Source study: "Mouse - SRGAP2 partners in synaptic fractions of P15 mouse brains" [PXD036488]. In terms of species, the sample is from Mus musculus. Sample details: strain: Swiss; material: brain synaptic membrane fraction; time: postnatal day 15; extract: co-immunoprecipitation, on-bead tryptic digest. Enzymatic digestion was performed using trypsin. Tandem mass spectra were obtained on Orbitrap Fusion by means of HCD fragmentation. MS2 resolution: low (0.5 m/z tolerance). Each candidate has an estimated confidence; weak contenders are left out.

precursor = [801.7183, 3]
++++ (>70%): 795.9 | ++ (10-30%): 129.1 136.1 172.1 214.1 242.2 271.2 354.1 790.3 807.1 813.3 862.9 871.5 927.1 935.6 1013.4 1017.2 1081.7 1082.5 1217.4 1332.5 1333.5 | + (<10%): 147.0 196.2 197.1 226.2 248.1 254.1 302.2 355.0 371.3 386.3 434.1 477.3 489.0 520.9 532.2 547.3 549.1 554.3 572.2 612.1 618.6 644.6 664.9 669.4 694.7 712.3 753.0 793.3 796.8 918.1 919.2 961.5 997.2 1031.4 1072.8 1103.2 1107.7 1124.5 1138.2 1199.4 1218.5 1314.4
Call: QLEYQQFEDDKLSQRSSSSK
Assignment confidence: 0.99
Chemical formula: C101H159N29O39
Calculated monoisotopic mass: 2402.1350 Da
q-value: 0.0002
Fragment ions: y1 = 147.0; y5^2+ = 248.1; y10 = 1107.7; y10^2+ = 554.3; y11^2+ = 612.1; y12^2+ = 669.4; y15^2+ = 871.5; y16^2+ = 935.6; y17^2+ = 1017.2; y18^2+ = 1081.7; y19^2+ = 1138.2; b2 = 242.2; b3 = 371.3; b6 = 790.3; b13^2+ = 813.3; y1-H2O = 129.1; y5-H2O = 477.3; y9-H2O = 961.5; b3-NH3 = 354.1; a2 = 214.1; y15-NH3^2+ or y15-H2O^2+ = 862.9; parent-H2O^3+ = 795.9; immonium Y = 136.1; b3-NH3 13C = 355.0